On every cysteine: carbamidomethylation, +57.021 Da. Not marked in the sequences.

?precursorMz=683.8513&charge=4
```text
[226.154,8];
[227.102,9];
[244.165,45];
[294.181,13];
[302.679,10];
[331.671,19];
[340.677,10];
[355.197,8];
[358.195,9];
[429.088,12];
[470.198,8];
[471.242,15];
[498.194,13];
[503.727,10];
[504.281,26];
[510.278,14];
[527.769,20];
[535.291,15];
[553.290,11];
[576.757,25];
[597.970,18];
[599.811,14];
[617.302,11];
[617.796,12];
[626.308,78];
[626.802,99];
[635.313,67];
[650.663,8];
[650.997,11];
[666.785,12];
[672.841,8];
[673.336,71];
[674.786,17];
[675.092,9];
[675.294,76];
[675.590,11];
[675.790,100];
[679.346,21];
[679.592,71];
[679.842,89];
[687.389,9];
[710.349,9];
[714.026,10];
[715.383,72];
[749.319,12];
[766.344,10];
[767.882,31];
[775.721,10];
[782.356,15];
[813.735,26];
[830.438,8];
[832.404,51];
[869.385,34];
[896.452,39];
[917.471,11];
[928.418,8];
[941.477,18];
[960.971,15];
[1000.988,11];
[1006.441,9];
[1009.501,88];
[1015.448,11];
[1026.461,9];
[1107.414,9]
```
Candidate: RKNSTQPEKESNLDRLNEQGNFK - highly likely, 90%
Modifications: none; Elemental formula: C113H186N38O41; Calculated mass: 2731.3638 Da; Mass error: +4.5 ppm; Taxon: Homo sapiens; Measured neutral mass: 2731.376 Da; Stretches of unproven order: R1-Q6, S11-D14, R15-E18, Q19-G20, F22-K23
Peaks accounted for: 679.842 is prec-NH3++++ isotope; 1009.501 is y17++; 715.383 is b6; 679.592 is prec-NH3++++; 673.336 is y17+++; 832.404 is y14++; 896.452 is y15++; 767.882 is y13++; 813.735 is b21+++; 679.346 is prec-H2O++++; 597.970 is y15+++; 941.477 is b8; 535.291 is b9++; 471.242 is b8++; 960.971 is y16++; 599.811 is b10++; 294.181 is y2; 553.290 is y9++; 1000.988 is y17-NH3++; 714.026 is b18+++; 775.721 is b20+++; 687.389 is a6; 358.195 is b6++; 355.197 is internal PEK

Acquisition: The sample under study is from Homo sapiens. The sample: strain: HEK293T; material: cells. Proteolysis was carried out with trypsin. Fragment ions were generated by HCD.